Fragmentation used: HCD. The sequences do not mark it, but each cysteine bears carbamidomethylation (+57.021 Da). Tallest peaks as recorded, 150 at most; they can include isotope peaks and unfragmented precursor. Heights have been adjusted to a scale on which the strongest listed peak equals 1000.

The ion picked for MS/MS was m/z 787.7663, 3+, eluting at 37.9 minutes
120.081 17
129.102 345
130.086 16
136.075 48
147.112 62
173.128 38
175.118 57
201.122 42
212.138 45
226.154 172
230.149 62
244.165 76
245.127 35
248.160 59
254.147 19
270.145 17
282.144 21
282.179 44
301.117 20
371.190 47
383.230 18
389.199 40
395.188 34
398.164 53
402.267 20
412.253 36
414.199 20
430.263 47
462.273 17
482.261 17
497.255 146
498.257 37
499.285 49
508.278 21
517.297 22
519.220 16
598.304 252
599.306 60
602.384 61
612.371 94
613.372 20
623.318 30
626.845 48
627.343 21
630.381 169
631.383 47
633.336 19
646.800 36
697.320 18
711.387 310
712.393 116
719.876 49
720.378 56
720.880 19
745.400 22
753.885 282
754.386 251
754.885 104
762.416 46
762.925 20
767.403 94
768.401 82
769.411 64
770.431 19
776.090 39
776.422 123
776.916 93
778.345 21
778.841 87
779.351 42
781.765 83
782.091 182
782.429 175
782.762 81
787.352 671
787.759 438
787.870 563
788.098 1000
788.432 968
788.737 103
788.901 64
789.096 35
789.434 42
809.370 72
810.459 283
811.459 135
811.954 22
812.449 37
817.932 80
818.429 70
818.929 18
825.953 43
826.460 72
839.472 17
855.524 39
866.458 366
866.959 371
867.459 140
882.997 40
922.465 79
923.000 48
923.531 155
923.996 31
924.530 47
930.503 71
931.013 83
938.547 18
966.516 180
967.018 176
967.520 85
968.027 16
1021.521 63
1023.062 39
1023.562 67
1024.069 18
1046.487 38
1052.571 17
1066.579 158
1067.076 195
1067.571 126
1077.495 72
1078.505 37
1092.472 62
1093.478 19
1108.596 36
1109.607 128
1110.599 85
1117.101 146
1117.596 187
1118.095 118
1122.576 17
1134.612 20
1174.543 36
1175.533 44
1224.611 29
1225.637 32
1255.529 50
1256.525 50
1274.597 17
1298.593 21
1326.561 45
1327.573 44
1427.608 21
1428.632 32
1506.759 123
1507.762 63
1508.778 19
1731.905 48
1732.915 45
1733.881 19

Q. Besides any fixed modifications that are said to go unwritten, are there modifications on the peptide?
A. No modification to report.

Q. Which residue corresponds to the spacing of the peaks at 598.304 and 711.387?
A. The residue mass of leucine or isoleucine (L/I) is 113.084, which matches the gap of 113.083.

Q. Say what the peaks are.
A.
y1 175.118
y4 497.255
y5 598.304
y6 711.387
y7 810.459
y8 923.531
y8++ 462.273
y9 1052.571
y10 1109.607
y14 1506.759
y14++ 753.885
y15++ 817.932
y16 1731.905
y16++ 866.458
y17++ 923.000
y18++ 966.516
y19++ 1023.062
y20++ 1066.579
y21++ 1117.101
b2 230.149
b4 430.263
b5 517.297
b6 630.381
b8 855.524
b12++ 626.845
b14++ 719.876
b15++ 776.422
b16++ 825.953
y21-NH3++ 1108.596
b2-H2O 212.138
b4-H2O 412.253
b5-H2O 499.285
b6-H2O 612.371
a4 402.267
a6 602.384
p-H2O+++ 781.765
p-NH3+++ 782.091
p+++ 787.759
int. SI-CO 173.128
int. SI 201.122
int. PK 226.154
int. TSIS 389.199
int. PGQD 398.164
y4 isotope 498.257
y5 isotope 599.306
b6-H2O isotope 613.372
b12++ isotope 627.343
b6 isotope 631.383
y6 isotope 712.393
b14++ isotope 720.378
b14++ 2nd isotope 720.880
y14++ isotope 754.386
y14++ 2nd isotope 754.885
p-NH3+++ isotope 782.429
p-NH3+++ 2nd isotope 782.762
p+++ isotope 788.098
p+++ 2nd isotope 788.432
y7 isotope 811.459
y15++ isotope 818.429
y15++ 2nd isotope 818.929
b16++ isotope 826.460
y16++ isotope 866.959
y16++ 2nd isotope 867.459
y8 isotope 924.530
y18++ isotope 967.018
y18++ 2nd isotope 967.520
y18++ 3rd isotope 968.027
y19++ isotope 1023.562
y19++ 2nd isotope 1024.069
y20++ isotope 1067.076
y20++ 2nd isotope 1067.571
y21++ isotope 1117.596
y21++ 2nd isotope 1118.095
y14 isotope 1507.762
y14 2nd isotope 1508.778
y16 isotope 1732.915

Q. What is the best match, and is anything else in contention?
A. KTSISIPKPGQDGEIVITGQHR (99%)

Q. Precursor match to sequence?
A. The theoretical m/z is 787.7677, which gives an error of -1.8 ppm.

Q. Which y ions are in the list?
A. y1, y4, y5, y6, y7, y8, y9, y10, y14, y15, y16, y17, y18, y19, y20 and y21.

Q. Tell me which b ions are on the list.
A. b2, b4, b5, b6, b8, b12, b14, b15 and b16.